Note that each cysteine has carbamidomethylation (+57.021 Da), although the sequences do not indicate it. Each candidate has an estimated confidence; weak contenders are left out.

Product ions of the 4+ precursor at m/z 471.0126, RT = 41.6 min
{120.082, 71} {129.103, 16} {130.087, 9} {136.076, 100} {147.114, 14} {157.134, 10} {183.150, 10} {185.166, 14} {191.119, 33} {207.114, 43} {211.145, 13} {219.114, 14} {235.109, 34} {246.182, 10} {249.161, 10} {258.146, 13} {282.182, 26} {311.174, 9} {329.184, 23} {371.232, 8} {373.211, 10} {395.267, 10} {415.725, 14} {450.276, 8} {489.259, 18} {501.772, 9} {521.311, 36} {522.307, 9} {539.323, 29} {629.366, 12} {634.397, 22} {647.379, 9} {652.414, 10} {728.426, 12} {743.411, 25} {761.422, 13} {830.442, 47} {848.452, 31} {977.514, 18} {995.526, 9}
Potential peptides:
  EKPLALYAFSNSSQVVK: almost certain, 99%
Mods: none | Elemental formula: C86H137N21O26 | Theoretical neutral mass: 1880.0044 Da | Matched intensity: 86% | Cleavages seen: 9 of 16 | Protein: Aldehyde dehydrogenase family 3 member B1 (ALDH3B1, P43353) | Protein positions: 359-375 | Residues the ladder does not order: E1-K2, P3-A5, Y7-A8, S12-V15
Ions assigned:
136.076,imm Y
120.082,imm F
830.442,y8-H2O
207.114,int(YA-CO)
521.311,b5-H2O
235.109,int(YA)
191.119,int(AF-CO)
848.452,y8
539.323,b5
282.182,int(PLA)
743.411,y7-H2O
634.397,b6-H2O
489.259,y9-H2O++
977.514,y9-H2O
129.103,y1-H2O
147.114,y1
415.725,y8-H2O++
219.114,int(AF)
211.145,int(PL)
761.422,y7
258.146,b2
629.366,y6-H2O
652.414,b6
246.182,y2
395.267,int(PLAL)
183.150,int(PL-CO)
995.526,y9
130.087,y1-NH3
647.379,y6
450.276,b4-H2O

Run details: This sample is of Homo sapiens origin. Proteolysis: trypsin. Spectra were acquired by HCD fragmentation.